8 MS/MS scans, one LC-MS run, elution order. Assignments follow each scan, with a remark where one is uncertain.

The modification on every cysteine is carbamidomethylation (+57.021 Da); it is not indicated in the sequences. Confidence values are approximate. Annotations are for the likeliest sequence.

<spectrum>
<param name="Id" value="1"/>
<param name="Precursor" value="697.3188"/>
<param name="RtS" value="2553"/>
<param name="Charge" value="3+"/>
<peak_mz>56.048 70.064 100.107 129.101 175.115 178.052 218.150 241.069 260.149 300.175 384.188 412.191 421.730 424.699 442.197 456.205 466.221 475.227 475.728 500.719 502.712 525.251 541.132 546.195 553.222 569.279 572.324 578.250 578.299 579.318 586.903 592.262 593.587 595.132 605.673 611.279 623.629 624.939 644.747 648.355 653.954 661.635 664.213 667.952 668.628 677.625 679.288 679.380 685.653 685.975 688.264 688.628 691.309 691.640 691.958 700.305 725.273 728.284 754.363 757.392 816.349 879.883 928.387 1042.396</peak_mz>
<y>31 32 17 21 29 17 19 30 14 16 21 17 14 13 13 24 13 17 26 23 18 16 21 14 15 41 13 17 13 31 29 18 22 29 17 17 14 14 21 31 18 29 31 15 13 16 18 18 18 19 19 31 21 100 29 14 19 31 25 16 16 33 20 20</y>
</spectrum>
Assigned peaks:
y2 +KA: 218.150
y8++: 475.227
b4: 578.250
b8: 1042.396
b12++: 754.363
y8-H2O++: 466.221
b15-NH3++: 928.387
precursor-H2O+++: 691.309
precursor-NH3+++: 691.640
imm(P): 70.064
Proposed peptide: YREEYGEDVPLRPDDKA and a potassium ion in place of a proton (+37.956 Da), position not fixed by the fragments
Confidence in the match: 0.35
Measured neutral mass: 2088.935 Da

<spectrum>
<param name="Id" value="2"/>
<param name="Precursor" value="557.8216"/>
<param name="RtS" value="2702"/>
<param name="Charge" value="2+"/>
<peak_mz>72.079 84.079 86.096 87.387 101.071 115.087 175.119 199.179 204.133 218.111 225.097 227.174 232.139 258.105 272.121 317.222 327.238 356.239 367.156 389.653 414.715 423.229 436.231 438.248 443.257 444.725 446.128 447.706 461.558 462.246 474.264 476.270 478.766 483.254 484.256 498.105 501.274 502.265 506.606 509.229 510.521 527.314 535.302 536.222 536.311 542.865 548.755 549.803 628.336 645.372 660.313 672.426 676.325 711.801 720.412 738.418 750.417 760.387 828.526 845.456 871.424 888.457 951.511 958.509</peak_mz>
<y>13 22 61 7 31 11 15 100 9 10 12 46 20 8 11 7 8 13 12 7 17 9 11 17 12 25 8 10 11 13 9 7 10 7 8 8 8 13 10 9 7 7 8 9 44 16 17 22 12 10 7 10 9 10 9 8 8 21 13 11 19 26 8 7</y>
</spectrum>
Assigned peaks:
y1 +R: 175.119
y2 +G: 232.139
y4 +LE: 474.264
y5 +K[Carbamyl]: 645.372
y6 +D: 760.387
y7 +Q: 888.457
y7++: 444.725
y8++ +L: 501.274
b2 +LL: 227.174
y5-NH3: 628.336
y7-NH3: 871.424
b8-NH3++: 462.246
a2: 199.179
a3: 327.238
imm(L/I): 86.096
imm(Q): 101.071
Proposed peptide: LLQDK[Carbamyl]LEGR
Confidence in the match: 0.85
Theoretical neutral mass: 1113.6142 Da | Explained intensity: 44% | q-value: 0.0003 | From protein: DNA-directed RNA polymerase subunit Rpo7 (rpoE1, I3R623) | Residues: 29-37 | Measured neutral mass: 1113.629 Da | Order not shown by the fragments: L6-E7

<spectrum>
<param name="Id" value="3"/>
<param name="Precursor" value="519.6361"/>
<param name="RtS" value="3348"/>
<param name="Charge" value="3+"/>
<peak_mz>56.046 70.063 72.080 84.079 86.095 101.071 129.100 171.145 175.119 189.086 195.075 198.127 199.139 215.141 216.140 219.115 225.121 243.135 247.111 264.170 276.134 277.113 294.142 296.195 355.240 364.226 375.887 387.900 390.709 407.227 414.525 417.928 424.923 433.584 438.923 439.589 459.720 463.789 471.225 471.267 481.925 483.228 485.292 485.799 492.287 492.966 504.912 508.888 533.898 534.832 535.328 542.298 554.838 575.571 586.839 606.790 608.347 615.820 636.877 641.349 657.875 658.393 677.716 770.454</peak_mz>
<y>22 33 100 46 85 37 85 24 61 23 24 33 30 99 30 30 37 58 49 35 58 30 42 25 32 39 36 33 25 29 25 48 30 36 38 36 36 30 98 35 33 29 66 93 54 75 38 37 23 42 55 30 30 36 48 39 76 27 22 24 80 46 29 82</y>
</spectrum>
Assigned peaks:
y1 +R: 175.119
y6: 770.454
y8++ +AK: 485.292
y9++ +V: 534.832
y10++ +M[Oxidation]: 608.347
y11++ +V: 657.875
y11+++: 438.923
b2 +EL: 243.135
b2-H2O: 225.121
b4-H2O: 471.225
a2: 215.141
imm(P): 70.063
imm(V): 72.080
imm(L/I): 86.095
Proposed peptide: ELVM[Oxidation]VAKPDVK[Carbamyl]LR
Confidence in the match: 0.50
Other contenders: ELVM[Oxidation]VAK[Carbamyl]PDVKLR (prob. 0.15)
Localization is not certain.
Measured neutral mass: 1555.886 Da

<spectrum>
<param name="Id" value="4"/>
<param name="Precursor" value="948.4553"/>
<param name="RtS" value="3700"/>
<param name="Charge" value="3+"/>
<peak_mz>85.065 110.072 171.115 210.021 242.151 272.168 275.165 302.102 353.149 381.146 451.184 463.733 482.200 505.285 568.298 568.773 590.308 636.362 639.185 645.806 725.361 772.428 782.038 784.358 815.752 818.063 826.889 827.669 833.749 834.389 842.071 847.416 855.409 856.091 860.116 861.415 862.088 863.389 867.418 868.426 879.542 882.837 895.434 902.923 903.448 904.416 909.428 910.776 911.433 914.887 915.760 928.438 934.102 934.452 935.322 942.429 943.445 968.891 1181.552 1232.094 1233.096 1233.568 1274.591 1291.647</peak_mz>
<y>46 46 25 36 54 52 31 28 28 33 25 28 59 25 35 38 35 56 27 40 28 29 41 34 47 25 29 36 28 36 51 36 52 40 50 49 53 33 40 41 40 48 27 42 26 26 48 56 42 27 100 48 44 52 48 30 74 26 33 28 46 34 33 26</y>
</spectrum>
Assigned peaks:
y2 +PR: 272.168
y5 +AHR: 636.362
y12++: 725.361
y15++ +PEE: 902.923
y20++: 1181.552
y21++ +T: 1232.094
b3 +[Carbamyl]-AEH: 381.146
b4 +T: 482.200
b10++: 568.773
y7-NH3: 895.434
a3: 353.149
precursor-H2O+++: 942.429
imm(H): 110.072
Proposed peptide: [Carbamyl]-AEHTSLDELPEETHAEVFEAHRPR
Confidence in the match: 0.40
Measured neutral mass: 2842.344 Da

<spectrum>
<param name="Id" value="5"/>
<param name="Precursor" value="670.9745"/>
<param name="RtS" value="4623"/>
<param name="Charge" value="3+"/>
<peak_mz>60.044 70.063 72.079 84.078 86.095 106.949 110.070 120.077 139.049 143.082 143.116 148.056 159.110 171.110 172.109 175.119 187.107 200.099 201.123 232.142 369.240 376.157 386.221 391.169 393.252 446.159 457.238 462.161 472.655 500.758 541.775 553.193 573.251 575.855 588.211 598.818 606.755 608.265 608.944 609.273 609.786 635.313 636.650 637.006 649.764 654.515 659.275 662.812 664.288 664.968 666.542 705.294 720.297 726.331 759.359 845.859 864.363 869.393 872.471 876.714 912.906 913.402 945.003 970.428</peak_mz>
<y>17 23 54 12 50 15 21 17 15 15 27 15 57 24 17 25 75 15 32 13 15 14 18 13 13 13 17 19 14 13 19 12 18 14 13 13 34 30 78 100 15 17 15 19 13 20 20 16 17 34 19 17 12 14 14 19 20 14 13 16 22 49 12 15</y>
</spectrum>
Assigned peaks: no assignments
Proposed peptide: unassigned
Measured neutral mass: 2009.902 Da

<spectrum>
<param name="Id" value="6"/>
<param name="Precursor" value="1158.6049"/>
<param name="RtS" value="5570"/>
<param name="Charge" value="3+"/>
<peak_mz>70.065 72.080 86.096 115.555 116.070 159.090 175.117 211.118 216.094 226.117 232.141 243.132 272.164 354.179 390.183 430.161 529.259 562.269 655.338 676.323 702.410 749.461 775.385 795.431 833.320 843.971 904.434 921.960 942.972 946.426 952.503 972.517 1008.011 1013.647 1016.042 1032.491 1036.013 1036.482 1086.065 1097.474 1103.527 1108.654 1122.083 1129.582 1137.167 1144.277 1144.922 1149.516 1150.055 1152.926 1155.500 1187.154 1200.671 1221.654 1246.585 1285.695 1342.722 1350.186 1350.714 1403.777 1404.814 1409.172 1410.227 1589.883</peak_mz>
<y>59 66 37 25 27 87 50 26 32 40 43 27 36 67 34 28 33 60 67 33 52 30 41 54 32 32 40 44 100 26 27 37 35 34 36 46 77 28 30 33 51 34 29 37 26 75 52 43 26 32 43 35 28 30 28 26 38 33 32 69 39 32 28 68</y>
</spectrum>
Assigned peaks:
y1 +R: 175.117
y5: 562.269
y6 +N: 676.323
y7 +V: 775.385
y8 +E: 904.434
y9 +Q: 1032.491
y10 +A: 1103.527
y17++: 942.972
y18++ +W: 1036.013
y25++: 1410.227
b7: 655.338
b14: 1403.777
b14++: 702.410
b15 +W: 1589.883
b15++: 795.431
b16++ +P: 843.971
b23++: 1221.654
b24++ +Q: 1285.695
precursor-NH3+++: 1152.926
PQ internal: 226.117
PQQ internal: 354.179
imm(P): 70.065
imm(V): 72.080
imm(L/I): 86.096
imm(W): 159.090
Proposed peptide: VAGENAIPRPVTVVWPQQSGK[Carbamyl]IAQEVNNAMAR
Confidence in the match: 0.30
Measured neutral mass: 3472.793 Da

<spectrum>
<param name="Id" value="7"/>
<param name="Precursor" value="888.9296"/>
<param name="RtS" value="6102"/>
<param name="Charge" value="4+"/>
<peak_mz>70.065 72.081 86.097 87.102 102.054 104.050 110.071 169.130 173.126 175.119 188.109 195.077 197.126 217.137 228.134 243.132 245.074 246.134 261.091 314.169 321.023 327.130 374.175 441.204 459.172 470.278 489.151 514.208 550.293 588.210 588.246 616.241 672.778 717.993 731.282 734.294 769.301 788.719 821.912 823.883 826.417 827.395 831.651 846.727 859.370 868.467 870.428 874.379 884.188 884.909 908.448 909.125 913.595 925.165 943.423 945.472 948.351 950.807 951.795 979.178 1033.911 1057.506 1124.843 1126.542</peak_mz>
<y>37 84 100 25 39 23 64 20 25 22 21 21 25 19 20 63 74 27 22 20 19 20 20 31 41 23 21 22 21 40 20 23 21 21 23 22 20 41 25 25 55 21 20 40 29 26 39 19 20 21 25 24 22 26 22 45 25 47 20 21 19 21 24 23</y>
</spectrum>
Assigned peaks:
y1 +R: 175.119
y22+++: 788.719
y23+++ +L: 826.417
y26+++ +ELM: 950.807
b4: 459.172
b5 +E: 588.210
b8 +IEL: 943.423
ELM internal: 374.175
imm(V): 72.081
imm(L/I): 86.097
imm(E): 102.054
imm(M): 104.050
imm(H): 110.071
Proposed peptide: VDEDEIELMLNTEATELHGSAEEGVDHVTLVR picked at isotope +2
Confidence in the match: 0.30
Other contenders: VDEDEIELMLN[Deamidated]TEATELHGSAEEGVDHVTLVR picked at isotope +1 (prob. 0.05)
The 1 Da shift has two readings: isotope or deamidation.
Measured neutral mass: 3551.689 Da (M+2 peak)

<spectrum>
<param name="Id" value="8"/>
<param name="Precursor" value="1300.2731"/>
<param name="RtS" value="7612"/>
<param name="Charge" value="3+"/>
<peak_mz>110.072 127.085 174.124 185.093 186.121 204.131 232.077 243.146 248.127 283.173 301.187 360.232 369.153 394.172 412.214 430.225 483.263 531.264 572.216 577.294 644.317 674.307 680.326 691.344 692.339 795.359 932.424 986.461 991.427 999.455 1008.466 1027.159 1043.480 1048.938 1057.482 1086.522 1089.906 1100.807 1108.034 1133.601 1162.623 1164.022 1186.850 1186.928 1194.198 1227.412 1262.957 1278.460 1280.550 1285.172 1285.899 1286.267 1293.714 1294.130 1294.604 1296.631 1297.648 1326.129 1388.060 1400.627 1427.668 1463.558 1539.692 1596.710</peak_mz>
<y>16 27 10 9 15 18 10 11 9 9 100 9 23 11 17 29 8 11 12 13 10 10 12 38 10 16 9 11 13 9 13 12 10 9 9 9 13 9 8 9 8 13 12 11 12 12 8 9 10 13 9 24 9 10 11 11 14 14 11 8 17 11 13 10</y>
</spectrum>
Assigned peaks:
y2 +GK: 204.131
y3 +P: 301.187
y4 +E: 430.225
y5 +F: 577.294
y6 +N: 691.344
y10: 1133.601
y11 +Y: 1296.631
y12 +M: 1427.668
b4: 369.153
b7 +PTL: 680.326
b8 +D: 795.359
b13: 1400.627
b20++: 1057.482
b21++ +T: 1108.034
y2-H2O: 186.121
y3-H2O: 283.173
y4-H2O: 412.214
y6-NH3: 674.307
b19-NH3++: 999.455
b22-NH3++: 1164.022
b28-NH3++: 1539.692
precursor-NH3+++: 1294.604
SP internal: 185.093
imm(H): 110.072
Proposed peptide: GSHSPTLDFQNDTSGEVAK[Carbamyl]VTEQMYDTLINFEPGK
Confidence in the match: 0.35
Measured neutral mass: 3897.797 Da

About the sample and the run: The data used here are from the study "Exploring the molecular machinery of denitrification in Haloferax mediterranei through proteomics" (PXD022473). Organism of origin: Haloferax mediterranei ATCC 33500. Sample conditions: strain: R-4 (ATCC 33500); material: membrane fraction (detergent micelles); genotype: wild type; treatment: anaerobic with 50 mM nitrate (denitrifying); time: 6 days anaerobic incubation; medium: 20% salt water with 0.5% yeast extract; extract: Triton X-100 solubilised membrane proteins; method: reversed-phase peptide LC, positive ESI QTOF, Auto MS/MS. Digestion was done with trypsin. Fragmentation used: CID.